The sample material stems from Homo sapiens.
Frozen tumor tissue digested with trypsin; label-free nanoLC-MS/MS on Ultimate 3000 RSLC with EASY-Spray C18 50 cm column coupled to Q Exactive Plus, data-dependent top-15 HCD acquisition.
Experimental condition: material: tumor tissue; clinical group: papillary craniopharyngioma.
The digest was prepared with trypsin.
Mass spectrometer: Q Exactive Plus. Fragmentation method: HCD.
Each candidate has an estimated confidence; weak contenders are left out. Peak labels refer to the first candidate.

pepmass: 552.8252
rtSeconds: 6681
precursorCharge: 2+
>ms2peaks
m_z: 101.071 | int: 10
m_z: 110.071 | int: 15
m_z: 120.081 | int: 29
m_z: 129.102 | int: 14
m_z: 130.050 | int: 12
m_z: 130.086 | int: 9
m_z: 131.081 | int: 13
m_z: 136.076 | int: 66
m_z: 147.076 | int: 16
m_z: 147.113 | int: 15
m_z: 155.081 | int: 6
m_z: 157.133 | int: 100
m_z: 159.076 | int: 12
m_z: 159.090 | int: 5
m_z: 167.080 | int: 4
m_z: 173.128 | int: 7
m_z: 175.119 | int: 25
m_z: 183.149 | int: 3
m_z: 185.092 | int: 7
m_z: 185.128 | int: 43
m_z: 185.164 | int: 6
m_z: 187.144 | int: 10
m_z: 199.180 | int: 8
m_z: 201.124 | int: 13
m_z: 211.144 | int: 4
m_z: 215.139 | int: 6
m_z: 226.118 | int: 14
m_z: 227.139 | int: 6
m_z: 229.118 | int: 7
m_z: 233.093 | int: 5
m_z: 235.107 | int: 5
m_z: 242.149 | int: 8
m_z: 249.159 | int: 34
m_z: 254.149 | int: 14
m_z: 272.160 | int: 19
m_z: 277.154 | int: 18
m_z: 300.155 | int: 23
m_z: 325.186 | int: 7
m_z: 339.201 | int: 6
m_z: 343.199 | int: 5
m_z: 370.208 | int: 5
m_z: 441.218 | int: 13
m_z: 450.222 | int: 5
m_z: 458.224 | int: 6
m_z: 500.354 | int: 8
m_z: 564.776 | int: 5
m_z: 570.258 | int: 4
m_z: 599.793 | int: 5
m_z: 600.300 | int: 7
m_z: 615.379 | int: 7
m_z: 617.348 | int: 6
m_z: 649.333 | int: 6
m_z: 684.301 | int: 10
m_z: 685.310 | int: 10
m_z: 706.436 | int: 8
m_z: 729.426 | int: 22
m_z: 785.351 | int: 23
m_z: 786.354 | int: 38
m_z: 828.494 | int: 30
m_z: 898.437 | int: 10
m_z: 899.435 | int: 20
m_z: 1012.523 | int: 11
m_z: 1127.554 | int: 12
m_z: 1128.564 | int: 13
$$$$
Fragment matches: Y immonium (136.076); y1 (175.119); a2 (249.159); b2 (277.154); y4 (500.354); y5 (615.379); y6 (729.426); y7 (828.494)
Putative peptide: YLVNDLVLR
Match probability: 0.99
Error: +1.8 ppm; Share of listed intensity explained: 23%; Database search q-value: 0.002
Probable second peptide in the scan: ALSAIADLLTNEHER, charge 3, m/z 551.63; its peaks: b2 (185.128); b3 (272.160); b4 (343.199); y3 (441.218); y5 (684.301); y6 (785.351); y7 (898.437)